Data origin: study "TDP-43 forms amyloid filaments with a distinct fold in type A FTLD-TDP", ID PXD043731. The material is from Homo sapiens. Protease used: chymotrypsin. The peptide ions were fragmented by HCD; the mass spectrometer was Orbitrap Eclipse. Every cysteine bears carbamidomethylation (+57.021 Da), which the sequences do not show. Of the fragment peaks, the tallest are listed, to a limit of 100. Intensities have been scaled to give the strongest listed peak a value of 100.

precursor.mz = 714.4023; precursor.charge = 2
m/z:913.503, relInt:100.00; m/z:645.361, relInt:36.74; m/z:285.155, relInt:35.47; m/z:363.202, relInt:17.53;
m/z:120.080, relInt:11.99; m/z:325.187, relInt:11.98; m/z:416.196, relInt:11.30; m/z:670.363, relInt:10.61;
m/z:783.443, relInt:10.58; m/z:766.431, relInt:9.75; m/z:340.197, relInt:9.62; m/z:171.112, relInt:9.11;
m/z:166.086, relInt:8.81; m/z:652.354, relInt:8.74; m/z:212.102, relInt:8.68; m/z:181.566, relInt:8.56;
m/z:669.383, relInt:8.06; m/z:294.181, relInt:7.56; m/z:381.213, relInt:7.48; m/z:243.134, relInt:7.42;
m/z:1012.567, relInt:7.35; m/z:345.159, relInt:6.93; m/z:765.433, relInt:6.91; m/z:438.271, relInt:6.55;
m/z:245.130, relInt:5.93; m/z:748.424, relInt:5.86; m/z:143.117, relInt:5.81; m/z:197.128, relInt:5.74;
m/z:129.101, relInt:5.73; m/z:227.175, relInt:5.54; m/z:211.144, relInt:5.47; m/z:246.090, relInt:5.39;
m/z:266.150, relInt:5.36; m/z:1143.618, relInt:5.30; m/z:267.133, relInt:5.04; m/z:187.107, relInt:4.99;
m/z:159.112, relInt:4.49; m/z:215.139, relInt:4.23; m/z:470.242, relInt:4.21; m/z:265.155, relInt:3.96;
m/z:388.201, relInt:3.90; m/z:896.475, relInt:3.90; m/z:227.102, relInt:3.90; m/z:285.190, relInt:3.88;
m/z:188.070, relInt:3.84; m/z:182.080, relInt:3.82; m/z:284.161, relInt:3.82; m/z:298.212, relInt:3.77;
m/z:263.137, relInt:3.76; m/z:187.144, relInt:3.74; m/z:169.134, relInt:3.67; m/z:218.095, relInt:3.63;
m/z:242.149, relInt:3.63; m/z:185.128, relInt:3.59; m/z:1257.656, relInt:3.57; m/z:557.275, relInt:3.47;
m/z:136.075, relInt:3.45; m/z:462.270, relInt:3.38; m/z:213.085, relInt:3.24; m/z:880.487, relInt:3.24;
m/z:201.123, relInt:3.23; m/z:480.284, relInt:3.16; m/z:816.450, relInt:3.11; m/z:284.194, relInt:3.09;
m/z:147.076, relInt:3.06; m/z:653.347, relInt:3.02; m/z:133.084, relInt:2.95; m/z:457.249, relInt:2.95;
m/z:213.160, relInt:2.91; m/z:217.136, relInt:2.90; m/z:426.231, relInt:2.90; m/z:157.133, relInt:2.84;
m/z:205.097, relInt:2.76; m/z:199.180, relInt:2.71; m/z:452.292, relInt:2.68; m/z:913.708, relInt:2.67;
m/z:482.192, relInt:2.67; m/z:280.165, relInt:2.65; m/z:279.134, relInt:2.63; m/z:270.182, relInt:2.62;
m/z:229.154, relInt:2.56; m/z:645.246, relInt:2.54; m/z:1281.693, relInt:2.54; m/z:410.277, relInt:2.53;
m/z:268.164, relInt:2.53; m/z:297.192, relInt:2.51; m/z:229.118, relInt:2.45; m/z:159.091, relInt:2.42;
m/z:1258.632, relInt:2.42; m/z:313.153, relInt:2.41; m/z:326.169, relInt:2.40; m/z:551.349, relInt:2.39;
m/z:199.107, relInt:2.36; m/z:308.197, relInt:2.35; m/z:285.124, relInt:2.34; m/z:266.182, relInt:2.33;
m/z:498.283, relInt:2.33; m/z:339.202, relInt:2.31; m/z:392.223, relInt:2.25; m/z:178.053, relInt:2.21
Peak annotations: 166.086 [y1] | 265.155 [y2] | 645.361 [y6] | 245.130 [b2] | 557.275 [b5] | 670.363 [b6] | 783.443 [b7] | 880.487 [b8] | 652.354 [b6-18] | 765.433 [b7-18] | 217.136 [a2] | 120.080 [imm F]
Potential peptides:
* IMTPNILPPVSVF (prob. 99%)
Calculated monoisotopic mass: 1426.7894 Da
Mass error: +0.4 ppm
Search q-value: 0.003
Species: Homo sapiens
Residues the ladder does not order: I1-M2, T3-N5, P9-S11